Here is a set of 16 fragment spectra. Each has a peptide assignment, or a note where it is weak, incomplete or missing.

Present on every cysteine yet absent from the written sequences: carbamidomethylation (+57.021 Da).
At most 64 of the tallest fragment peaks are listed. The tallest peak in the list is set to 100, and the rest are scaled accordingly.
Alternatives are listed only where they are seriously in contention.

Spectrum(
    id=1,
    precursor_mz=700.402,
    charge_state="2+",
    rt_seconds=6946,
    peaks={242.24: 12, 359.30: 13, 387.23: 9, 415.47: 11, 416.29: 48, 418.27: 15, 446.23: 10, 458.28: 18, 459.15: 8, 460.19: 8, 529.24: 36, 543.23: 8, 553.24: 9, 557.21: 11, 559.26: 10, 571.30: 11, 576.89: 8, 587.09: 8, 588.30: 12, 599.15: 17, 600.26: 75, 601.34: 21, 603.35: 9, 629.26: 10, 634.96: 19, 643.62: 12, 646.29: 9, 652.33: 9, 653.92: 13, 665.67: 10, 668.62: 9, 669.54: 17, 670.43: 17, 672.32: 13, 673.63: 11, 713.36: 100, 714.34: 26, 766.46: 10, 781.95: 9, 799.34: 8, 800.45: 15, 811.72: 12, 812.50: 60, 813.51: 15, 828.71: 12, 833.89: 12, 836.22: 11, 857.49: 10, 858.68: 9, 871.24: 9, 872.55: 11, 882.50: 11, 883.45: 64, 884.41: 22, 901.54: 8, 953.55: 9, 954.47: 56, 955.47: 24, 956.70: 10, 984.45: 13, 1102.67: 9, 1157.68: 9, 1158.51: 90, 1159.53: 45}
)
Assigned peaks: 242.24 [b2], 416.29 [y4], 418.27 [a4], 446.23 [b4], 529.24 [y5], 588.30 [b6], 600.26 [y6], 601.34 [y6 isotope], 713.36 [y7], 714.34 [y7 isotope], 800.45 [b8], 812.50 [y8], 813.51 [y8 isotope], 883.45 [y9], 884.41 [y9 isotope], 954.47 [y10], 955.47 [y10 isotope], 984.45 [b10], 1158.51 [y12], 1159.53 [y12 isotope]
Proposed peptide: LQGFAAVLAIGSSR[+10.0083]
ID confidence: 0.99
Chemical formula: C56[13C]6H104N14[15N]4O18 | Theoretical neutral mass: 1398.7859 Da | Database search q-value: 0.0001 | Organism: Homo sapiens | Stretches of unproven order: L1-Q2, G3-F4, G11-R14

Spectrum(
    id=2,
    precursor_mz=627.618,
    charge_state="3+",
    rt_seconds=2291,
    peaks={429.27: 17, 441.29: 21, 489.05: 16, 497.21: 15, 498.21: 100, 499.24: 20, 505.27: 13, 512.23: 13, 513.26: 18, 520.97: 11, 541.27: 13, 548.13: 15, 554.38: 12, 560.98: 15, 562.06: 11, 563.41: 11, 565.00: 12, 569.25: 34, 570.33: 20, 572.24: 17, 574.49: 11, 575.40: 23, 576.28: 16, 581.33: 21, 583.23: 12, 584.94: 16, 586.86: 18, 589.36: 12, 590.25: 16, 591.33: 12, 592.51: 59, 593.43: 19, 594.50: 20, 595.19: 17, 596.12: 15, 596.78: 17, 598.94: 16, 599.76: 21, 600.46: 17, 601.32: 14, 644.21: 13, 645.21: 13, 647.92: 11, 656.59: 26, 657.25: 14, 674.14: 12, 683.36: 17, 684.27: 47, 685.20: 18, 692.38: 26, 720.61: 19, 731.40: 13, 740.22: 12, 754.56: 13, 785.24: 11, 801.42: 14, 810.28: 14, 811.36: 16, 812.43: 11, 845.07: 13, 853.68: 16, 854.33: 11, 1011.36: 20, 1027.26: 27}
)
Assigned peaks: 441.29 [y4], 498.21 [y5], 499.24 [y5 isotope], 569.25 [y6], 572.24 [b5], 684.27 [y7], 685.20 [y7 isotope], 692.38 [b13 2+], 810.28 [y15 2+]
Proposed peptide: SSSYFK[+8.0142]DSESADAGGAQR[+10.0083]
ID confidence: 0.99
Chemical formula: C64[13C]12H115N17[15N]6O32 | Theoretical neutral mass: 1879.8303 Da | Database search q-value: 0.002 | Organism: Homo sapiens | Stretches of unproven order: Y4-F5, K6-A11, G15-R18

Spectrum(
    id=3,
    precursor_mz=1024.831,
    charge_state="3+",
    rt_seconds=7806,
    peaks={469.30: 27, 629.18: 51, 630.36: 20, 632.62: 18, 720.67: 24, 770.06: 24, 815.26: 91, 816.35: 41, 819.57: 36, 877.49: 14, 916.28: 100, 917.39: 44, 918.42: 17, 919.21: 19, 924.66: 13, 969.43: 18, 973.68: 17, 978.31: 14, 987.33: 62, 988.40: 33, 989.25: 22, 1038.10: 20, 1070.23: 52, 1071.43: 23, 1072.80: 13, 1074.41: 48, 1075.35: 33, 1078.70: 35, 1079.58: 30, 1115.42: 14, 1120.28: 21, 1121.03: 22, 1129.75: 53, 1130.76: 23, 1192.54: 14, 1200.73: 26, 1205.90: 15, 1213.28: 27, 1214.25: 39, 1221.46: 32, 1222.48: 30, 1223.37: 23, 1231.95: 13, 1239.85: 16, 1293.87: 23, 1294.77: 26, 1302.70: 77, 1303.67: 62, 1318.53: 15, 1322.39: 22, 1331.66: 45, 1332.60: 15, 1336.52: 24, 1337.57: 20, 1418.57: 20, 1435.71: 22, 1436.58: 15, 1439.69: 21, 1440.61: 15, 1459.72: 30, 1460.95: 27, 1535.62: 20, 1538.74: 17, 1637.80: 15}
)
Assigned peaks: 469.30 [y4], 629.18 [y5], 630.36 [y5 isotope], 720.67 [b14 2+], 770.06 [b15 2+], 815.26 [y6], 816.35 [y6 isotope], 819.57 [b16 2+], 916.28 [y7], 917.39 [y7 isotope], 969.43 [y8-H2O], 987.33 [y8], 988.40 [y8 isotope], 1074.41 [y9], 1121.03 [b22-NH3 2+ or b22-H2O 2+], 1129.75 [b22 2+], 1213.28 [y22 2+], 1221.46 [y10], 1302.70 [b24 2+], 1318.53 [y11-H2O], 1336.52 [y11], 1337.57 [y11 isotope], 1418.57 [y12-NH3], 1439.69 [b14], 1440.61 [b14 isotope], 1459.72 [b27 2+], 1538.74 [b15], 1637.80 [b16]
Proposed peptide: TAFQEALDAAGDK[+8.0142]LVVVDFSATWCGPCK[+8.0142]
ID confidence: 0.98
Chemical formula: C123[13C]12H206N30[15N]4O43S2 | Theoretical neutral mass: 3071.4703 Da | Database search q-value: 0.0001 | Organism: Homo sapiens | Stretches of unproven order: T1-A6, L7-L14, G25-C27

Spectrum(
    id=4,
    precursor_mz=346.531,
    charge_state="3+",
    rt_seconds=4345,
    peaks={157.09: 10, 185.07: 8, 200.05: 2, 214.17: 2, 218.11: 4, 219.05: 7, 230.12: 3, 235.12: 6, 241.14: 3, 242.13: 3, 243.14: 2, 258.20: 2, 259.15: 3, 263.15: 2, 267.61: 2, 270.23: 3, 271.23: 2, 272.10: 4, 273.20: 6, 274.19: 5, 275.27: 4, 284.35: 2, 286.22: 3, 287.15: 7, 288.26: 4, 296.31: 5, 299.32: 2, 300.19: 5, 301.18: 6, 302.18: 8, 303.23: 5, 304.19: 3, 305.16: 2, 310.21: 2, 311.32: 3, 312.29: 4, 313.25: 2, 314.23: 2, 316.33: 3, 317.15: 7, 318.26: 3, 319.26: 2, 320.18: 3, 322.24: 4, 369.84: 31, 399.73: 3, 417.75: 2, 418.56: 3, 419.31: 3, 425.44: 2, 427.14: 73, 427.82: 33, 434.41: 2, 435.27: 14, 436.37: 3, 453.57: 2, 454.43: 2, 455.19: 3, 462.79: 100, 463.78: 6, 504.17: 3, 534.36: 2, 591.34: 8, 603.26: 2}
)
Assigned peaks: 157.09 [a2], 185.07 [y1], 300.19 [b3], 322.24 [y2], 369.84 [y6 2+], 427.14 [y7 2+ or b8 2+], 435.27 [y3], 436.37 [y3 isotope], 462.79 [y8 2+], 504.17 [b5], 534.36 [y4], 591.34 [y5], 603.26 [b6]
Proposed peptide: LADFGVLHR[+10.0083]
ID confidence: 0.99
Chemical formula: C41[13C]6H74N10[15N]4O12 | Theoretical neutral mass: 1036.5693 Da | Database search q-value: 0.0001 | Organism: Homo sapiens | Stretches of unproven order: A2-D3

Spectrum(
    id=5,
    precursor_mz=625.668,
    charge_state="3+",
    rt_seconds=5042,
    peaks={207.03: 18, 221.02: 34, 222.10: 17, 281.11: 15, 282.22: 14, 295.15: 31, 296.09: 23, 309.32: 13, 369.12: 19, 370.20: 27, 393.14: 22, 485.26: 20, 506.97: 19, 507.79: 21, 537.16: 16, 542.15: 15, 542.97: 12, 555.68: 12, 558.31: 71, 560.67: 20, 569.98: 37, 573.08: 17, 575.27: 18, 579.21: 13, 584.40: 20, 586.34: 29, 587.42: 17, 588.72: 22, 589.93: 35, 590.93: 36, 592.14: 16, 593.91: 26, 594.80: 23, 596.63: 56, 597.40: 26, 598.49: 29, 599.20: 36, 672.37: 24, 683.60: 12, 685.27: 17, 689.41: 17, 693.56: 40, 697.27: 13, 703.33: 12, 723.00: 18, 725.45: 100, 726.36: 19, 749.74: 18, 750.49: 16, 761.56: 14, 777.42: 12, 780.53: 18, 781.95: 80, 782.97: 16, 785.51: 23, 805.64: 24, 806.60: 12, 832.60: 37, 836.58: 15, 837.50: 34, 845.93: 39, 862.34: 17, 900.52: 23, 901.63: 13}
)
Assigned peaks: 309.32 [y3], 558.31 [y5], 596.63 [y16 3+], 672.37 [y6], 725.45 [y13 2+], 781.95 [y14 2+], 785.51 [y7], 845.93 [y15 2+], 862.34 [b8], 900.52 [y8], 901.63 [y8 isotope]
Proposed peptide: SPQISM[+15.9949]SDIDLNLK[+8.0142]GPK[+8.0142]
ID confidence: 0.99
Chemical formula: C67[13C]12H135N17[15N]4O28S | Theoretical neutral mass: 1873.9790 Da | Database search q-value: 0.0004 | Organism: Homo sapiens | Stretches of unproven order: S5-D8, L13-K14, G15-K17

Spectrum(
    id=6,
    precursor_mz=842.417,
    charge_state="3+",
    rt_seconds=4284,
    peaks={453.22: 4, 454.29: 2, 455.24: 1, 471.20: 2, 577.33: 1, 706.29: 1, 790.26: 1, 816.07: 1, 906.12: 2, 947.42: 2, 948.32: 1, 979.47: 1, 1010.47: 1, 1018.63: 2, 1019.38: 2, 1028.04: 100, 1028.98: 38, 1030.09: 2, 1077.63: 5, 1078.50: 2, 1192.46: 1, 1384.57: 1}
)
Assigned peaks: 453.22 [b5-H2O], 471.20 [b5], 1028.04 [y23 2+], 1077.63 [y24 2+]
Proposed peptide: VGNTVPFGAGAAVGGGGGSSSSSEDVK[+8.0142]R[+10.0083]
ID confidence: 0.60

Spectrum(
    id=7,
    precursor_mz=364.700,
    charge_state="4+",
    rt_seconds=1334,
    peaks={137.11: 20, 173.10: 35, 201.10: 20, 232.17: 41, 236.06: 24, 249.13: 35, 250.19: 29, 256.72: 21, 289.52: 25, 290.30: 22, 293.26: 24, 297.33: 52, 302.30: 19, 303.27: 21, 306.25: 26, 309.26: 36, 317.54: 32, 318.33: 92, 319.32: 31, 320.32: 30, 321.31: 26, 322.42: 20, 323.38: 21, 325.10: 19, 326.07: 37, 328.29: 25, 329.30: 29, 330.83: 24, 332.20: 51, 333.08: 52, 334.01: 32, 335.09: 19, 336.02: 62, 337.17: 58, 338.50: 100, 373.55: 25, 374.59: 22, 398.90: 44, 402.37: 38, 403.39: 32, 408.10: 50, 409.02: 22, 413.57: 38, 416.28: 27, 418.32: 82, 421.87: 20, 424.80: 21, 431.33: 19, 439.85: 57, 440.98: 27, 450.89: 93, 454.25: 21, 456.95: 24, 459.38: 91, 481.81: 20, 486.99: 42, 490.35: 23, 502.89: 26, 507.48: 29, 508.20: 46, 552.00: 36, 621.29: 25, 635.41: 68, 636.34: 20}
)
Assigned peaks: 326.07 [a3], 336.02 [y10 3+ or b3-H2O], 418.32 [y8 2+], 439.85 [b9 2+], 508.20 [b5], 552.00 [y11 2+], 621.29 [b6], 635.41 [y6], 636.34 [y6 isotope]
Proposed peptide: SEHPGLSIGDTAK[+8.0142]K[+8.0142]
ID confidence: 0.99
Chemical formula: C49[13C]12H102N14[15N]4O22 | Theoretical neutral mass: 1454.7700 Da | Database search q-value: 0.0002 | Organism: Homo sapiens | Stretches of unproven order: S1-H3, P4-G5, S7-I8, D10-K14

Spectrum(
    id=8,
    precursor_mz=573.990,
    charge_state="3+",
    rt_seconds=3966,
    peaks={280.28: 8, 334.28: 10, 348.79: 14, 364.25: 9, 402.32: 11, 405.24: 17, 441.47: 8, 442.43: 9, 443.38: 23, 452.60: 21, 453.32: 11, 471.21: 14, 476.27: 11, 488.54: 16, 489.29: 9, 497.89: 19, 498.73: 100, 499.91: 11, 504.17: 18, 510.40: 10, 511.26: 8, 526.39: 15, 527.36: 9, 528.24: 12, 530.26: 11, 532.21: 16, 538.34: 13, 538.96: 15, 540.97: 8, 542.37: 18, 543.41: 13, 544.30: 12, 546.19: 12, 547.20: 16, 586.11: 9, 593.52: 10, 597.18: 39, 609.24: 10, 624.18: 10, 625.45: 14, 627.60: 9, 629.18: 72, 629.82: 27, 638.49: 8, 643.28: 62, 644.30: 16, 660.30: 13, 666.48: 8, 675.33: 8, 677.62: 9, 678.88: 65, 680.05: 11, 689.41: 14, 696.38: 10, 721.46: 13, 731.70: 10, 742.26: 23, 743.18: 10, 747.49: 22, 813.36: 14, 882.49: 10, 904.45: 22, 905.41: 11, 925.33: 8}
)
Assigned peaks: 280.28 [y2], 348.79 [b6 2+], 510.40 [y4], 526.39 [b4], 624.18 [y5], 625.45 [b5], 666.48 [y12 2+], 696.38 [b6], 882.49 [b8], 925.33 [y8]
Proposed peptide: R[+6.0201]LLHVAVSDVNDDVR[+6.0201]
ID confidence: 0.99
Chemical formula: C60[13C]12H122N24O24 | Theoretical neutral mass: 1718.9466 Da | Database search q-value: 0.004 | Organism: Homo sapiens | Stretches of unproven order: R1-L3, D9-V10, V14-R15

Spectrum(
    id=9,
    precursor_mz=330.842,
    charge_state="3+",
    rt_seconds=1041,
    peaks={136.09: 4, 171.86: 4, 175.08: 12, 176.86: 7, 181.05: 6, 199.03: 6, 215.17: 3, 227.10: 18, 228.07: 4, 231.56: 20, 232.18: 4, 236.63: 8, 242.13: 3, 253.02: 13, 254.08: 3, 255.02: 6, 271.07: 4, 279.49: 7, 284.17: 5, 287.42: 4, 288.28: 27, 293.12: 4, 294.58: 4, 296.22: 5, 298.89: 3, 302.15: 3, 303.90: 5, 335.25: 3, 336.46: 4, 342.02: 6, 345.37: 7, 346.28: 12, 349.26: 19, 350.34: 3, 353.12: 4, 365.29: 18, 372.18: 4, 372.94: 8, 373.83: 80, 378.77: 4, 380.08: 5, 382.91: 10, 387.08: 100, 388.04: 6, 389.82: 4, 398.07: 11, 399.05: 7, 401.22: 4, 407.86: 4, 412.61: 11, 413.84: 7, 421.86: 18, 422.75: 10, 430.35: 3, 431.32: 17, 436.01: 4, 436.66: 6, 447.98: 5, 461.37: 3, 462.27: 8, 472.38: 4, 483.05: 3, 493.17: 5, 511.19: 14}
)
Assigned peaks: 175.08 [y3 2+], 227.10 [b2-H2O], 231.56 [y4 2+], 288.28 [y5 2+], 302.15 [b3], 349.26 [y3], 373.83 [y7 2+], 431.32 [y8 2+], 462.27 [y4], 511.19 [b5-H2O]
Proposed peptide: EDGNILGHK[+8.0142]
ID confidence: 0.99
Chemical formula: C35[13C]6H67N11[15N]2O15 | Theoretical neutral mass: 989.5022 Da | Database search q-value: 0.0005 | Organism: Aequorea victoria | Stretches of unproven order: G7-K9

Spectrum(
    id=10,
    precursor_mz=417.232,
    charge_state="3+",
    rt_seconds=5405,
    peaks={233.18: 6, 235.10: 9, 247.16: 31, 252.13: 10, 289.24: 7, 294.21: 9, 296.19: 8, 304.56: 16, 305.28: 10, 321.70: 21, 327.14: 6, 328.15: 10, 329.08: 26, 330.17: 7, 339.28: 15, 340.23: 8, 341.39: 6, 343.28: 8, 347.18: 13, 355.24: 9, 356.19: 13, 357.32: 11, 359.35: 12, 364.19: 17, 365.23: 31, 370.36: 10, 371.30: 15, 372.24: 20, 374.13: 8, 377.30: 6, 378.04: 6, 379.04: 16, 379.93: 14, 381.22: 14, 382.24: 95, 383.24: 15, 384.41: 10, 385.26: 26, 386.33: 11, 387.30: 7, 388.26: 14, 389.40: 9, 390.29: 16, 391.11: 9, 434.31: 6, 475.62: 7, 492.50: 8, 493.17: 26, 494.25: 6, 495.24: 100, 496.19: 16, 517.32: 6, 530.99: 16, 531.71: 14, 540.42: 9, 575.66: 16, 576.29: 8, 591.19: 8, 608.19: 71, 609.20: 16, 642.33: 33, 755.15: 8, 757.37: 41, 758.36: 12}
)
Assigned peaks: 247.16 [b4 2+], 252.13 [b2], 304.56 [b5 2+], 321.70 [y5 2+], 364.19 [y3-H2O], 365.23 [b3], 378.04 [b6 2+], 382.24 [y3], 383.24 [y3 isotope], 434.31 [y7-H2O 2+], 493.17 [b4], 494.25 [b4 isotope], 495.24 [y4], 496.19 [y4 isotope], 608.19 [b5], 609.20 [b5 isotope], 642.33 [y5], 755.15 [b6], 757.37 [y6], 758.36 [y6 isotope]
Proposed peptide: HNLQDFINIK[+8.0142]
ID confidence: 0.99
Chemical formula: C50[13C]6H88N14[15N]2O16 | Theoretical neutral mass: 1248.6706 Da | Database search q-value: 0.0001 | Organism: Homo sapiens | Stretches of unproven order: H1-N2, N8-K10

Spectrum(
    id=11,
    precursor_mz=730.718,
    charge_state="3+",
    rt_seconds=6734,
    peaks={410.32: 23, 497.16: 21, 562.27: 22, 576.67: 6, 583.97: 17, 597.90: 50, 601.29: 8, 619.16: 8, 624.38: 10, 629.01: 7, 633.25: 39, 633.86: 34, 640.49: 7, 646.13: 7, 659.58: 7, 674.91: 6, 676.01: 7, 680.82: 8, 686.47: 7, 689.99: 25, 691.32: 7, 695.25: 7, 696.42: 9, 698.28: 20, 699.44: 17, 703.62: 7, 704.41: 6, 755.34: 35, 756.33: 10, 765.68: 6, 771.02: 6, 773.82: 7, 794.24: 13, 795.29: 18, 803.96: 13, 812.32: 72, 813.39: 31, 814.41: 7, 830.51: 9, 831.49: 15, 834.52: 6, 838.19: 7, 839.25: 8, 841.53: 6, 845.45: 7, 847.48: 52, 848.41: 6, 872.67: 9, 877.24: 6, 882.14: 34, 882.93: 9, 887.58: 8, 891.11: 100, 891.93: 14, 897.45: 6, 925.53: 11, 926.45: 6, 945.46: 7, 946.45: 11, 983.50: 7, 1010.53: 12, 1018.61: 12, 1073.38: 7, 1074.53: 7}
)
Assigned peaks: 410.32 [y4], 497.16 [y5], 562.27 [b9 2+], 597.90 [b10 2+], 624.38 [b11-H2O 2+], 633.25 [b11 2+], 689.99 [b12 2+], 698.28 [y7], 755.34 [y8], 756.33 [y8 isotope], 803.96 [b15 2+], 812.32 [y9], 813.39 [y9 isotope], 847.48 [b16 2+], 882.14 [b17-H2O 2+], 891.11 [b17 2+], 897.45 [b7], 925.53 [y10], 926.45 [y10 isotope], 1010.53 [b8], 1018.61 [b20 2+]
Proposed peptide: M[+15.9949]R[+10.0083]YVASYLLAALGGNSSPSAK[+8.0142]
ID confidence: 0.99
Chemical formula: C83[13C]12H154N20[15N]6O30S | Theoretical neutral mass: 2189.1270 Da | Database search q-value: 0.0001 | Organism: Homo sapiens | Stretches of unproven order: M1-Y7, P18-A20

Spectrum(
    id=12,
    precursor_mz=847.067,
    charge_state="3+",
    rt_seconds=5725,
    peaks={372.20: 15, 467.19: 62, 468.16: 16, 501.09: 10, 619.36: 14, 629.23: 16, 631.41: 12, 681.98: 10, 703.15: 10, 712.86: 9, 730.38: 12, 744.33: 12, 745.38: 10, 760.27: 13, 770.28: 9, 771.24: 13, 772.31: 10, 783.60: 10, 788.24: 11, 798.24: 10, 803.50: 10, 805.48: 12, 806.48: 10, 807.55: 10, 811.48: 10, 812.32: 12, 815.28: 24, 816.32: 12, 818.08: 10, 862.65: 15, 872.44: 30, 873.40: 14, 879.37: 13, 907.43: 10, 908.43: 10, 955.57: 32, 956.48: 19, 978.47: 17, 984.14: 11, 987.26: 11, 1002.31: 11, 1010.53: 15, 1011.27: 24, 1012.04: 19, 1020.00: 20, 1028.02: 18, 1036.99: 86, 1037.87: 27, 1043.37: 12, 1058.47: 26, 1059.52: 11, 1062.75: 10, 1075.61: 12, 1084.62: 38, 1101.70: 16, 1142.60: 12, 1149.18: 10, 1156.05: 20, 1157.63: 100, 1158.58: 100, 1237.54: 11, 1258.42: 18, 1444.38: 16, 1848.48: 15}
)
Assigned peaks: 372.20 [b3], 467.19 [y4], 468.16 [y4 isotope], 501.09 [b4], 619.36 [y10 2+], 629.23 [b5], 730.38 [y6-H2O], 798.24 [b6-NH3], 815.28 [b6], 816.32 [b6 isotope], 818.08 [y20 3+], 872.44 [b7], 873.40 [b7 isotope], 879.37 [y7], 955.57 [y16 2+], 978.47 [y8], 1020.00 [y17 2+], 1028.02 [b17-H2O 2+], 1036.99 [b17 2+], 1058.47 [a9], 1075.61 [y18-H2O 2+], 1084.62 [y18 2+], 1142.60 [b19 2+], 1149.18 [y19-H2O 2+], 1157.63 [y19 2+], 1237.54 [y10]
Proposed peptide: SHFEQWGTLTDCVVMR[+10.0083]DPNTK[+8.0142]
ID confidence: 0.99
Chemical formula: C96[13C]12H165N25[15N]6O35S2 | Theoretical neutral mass: 2538.1750 Da | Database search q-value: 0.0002 | Stretches of unproven order: T8-D11, C12-V13, M15-D17, P18-N19, T20-K21

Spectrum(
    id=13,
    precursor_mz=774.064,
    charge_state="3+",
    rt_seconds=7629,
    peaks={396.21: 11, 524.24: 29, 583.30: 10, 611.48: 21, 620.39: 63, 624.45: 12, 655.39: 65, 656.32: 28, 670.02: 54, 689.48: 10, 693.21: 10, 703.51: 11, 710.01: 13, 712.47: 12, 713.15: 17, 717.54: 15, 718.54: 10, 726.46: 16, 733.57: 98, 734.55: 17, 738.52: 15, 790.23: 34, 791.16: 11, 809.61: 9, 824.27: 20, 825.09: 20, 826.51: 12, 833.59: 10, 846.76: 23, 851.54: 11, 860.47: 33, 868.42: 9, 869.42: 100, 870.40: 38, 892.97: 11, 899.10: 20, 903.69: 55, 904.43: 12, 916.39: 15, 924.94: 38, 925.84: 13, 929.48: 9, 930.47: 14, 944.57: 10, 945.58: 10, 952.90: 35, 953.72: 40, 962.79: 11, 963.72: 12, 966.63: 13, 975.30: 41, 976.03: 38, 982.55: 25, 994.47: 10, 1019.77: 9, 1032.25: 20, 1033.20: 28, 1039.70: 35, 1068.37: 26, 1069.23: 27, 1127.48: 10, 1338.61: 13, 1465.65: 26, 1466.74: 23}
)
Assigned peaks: 396.21 [y3], 524.24 [y4], 583.30 [b6-H2O], 620.39 [b11 2+], 624.45 [y10 2+], 655.39 [y5], 656.32 [y5 isotope], 670.02 [b12 2+], 717.54 [b13-H2O 2+], 726.46 [b13 2+], 738.52 [y12 2+], 833.59 [b15 2+], 851.54 [y14-H2O 2+ or y7-H2O], 860.47 [y14 2+], 869.42 [y7], 870.40 [y7 isotope], 899.10 [b16 2+], 924.94 [y15 2+], 944.57 [b9], 975.30 [y16 2+], 982.55 [y8], 1032.25 [y17 2+], 1338.61 [b12]
Proposed peptide: AGELTEDEVER[+10.0083]VITIMQNPR[+10.0083]
ID confidence: 0.99
Chemical formula: C84[13C]12H162N20[15N]8O35S | Theoretical neutral mass: 2319.1643 Da | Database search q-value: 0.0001 | Organism: Homo sapiens | Stretches of unproven order: A1-E3, D7-E8, T14-I15, N18-R20

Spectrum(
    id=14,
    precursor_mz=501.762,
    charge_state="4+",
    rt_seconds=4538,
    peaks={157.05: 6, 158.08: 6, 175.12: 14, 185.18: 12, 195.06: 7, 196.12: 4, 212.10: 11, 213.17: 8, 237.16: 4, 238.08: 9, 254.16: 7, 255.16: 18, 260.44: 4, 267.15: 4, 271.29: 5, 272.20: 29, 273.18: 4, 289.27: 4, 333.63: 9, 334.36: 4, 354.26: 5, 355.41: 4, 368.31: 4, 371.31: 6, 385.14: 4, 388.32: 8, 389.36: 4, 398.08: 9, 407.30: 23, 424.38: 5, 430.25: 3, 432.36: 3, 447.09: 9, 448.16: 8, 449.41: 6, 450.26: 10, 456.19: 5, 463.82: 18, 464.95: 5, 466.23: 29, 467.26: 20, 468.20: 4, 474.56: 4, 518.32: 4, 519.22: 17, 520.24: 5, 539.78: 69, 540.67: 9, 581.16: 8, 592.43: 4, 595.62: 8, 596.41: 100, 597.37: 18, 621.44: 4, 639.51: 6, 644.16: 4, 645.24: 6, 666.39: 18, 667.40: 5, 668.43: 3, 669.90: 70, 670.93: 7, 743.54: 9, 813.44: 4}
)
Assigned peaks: 398.08 [y9 3+], 407.30 [b7 2+], 430.25 [b4-H2O], 447.09 [y10 3+], 463.82 [b8 2+], 466.23 [y7 2+], 519.22 [b5], 520.24 [b5 isotope], 539.78 [y8 2+], 581.16 [y14 3+], 596.41 [y9 2+], 666.39 [b6], 669.90 [y10 2+], 743.54 [y11 2+], 813.44 [b7]
Proposed peptide: R[+10.0083]PPSAFFLFCSEHR[+10.0083]PK[+8.0142]
ID confidence: 0.90
Chemical formula: C73[13C]18H134N16[15N]10O22S | Theoretical neutral mass: 2003.0194 Da | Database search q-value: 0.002 | Organism: Homo sapiens | Stretches of unproven order: R1-P2, P3-A5, C10-K16

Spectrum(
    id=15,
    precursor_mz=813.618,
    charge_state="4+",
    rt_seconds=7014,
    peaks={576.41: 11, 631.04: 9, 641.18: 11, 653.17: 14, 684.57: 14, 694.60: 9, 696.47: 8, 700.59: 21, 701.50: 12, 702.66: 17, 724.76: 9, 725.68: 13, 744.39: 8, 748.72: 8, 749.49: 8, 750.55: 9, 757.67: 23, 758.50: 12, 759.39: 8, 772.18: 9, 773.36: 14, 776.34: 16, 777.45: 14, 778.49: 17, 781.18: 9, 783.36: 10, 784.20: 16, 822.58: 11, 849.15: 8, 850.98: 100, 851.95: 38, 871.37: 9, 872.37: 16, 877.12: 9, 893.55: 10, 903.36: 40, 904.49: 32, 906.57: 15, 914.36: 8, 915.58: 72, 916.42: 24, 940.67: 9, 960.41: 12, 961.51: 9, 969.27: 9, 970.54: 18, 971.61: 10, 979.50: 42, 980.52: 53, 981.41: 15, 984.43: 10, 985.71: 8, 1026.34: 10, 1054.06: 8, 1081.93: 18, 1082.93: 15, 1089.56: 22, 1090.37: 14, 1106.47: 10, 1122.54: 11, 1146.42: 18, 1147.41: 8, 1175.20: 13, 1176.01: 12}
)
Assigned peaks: 641.18 [b5], 776.34 [b13 2+ or a6], 822.58 [y14 2+], 850.98 [y15 2+], 903.36 [b7], 914.36 [y8], 915.58 [y16 2+], 960.41 [b8], 1081.93 [y19 2+], 1089.56 [b9], 1090.37 [b9 isotope], 1146.42 [b10 or y20 2+], 1175.20 [y21 2+]
Proposed peptide: AFVHWYVGEGM[+15.9949]EEGEFSEAR[+10.0083]EDMAALEK[+8.0142]
ID confidence: 0.90
Chemical formula: C130[13C]12H205N29[15N]6O48S2 | Theoretical neutral mass: 3250.4342 Da | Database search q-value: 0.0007 | Stretches of unproven order: A1-W5, Y6-V7, G10-E12, E15-R20, E21-K28

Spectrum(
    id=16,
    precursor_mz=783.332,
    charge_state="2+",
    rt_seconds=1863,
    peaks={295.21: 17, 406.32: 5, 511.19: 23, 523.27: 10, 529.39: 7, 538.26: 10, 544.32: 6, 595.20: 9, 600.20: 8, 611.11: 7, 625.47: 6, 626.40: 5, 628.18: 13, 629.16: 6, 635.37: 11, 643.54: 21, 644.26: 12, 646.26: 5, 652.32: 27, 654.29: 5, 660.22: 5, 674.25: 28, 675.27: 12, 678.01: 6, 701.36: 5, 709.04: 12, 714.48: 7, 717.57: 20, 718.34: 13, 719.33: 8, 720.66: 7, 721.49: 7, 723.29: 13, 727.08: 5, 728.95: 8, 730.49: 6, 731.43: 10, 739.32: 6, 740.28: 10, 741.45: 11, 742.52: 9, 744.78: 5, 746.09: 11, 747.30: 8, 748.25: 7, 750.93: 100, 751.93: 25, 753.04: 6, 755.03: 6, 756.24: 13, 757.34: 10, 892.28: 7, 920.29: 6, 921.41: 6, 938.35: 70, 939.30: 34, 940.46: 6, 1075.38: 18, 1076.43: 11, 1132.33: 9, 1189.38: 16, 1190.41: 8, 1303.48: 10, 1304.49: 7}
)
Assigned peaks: 295.21 [y2], 511.19 [y4], 538.26 [y8 2+], 595.20 [y10 2+], 600.20 [a6], 611.11 [b6-NH3], 628.18 [b6], 629.16 [b6 isotope], 652.32 [y11 2+], 674.25 [y5], 675.27 [y5 isotope], 892.28 [b8], 920.29 [y7-H2O], 921.41 [y7-NH3], 938.35 [y7], 939.30 [y7 isotope], 1075.38 [y8], 1076.43 [y8 isotope], 1132.33 [y9], 1189.38 [y10], 1190.41 [y10 isotope], 1303.48 [y11], 1304.49 [y11 isotope]
Proposed peptide: MMNGGHYTYSENR[+6.0201]
ID confidence: 0.99
Chemical formula: C58[13C]6H94N20O22S2 | Theoretical neutral mass: 1564.6494 Da | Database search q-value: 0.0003 | Organism: Homo sapiens | Stretches of unproven order: Y7-T8, S10-E11, N12-R13

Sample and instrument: Species: Homo sapiens. The sample: strain: RPE-1; material: cell lysate; extract: GFP nanotrap immunoprecipitation; silac channels: GFP (light), GFP-SNX3 (medium), GFP-SNX12 (heavy). The protein sample was treated with trypsin for digestion. The spectra come from LTQ Orbitrap Velos, and fragmentation was by CID. Fragment m/z values are accurate only to about 0.5.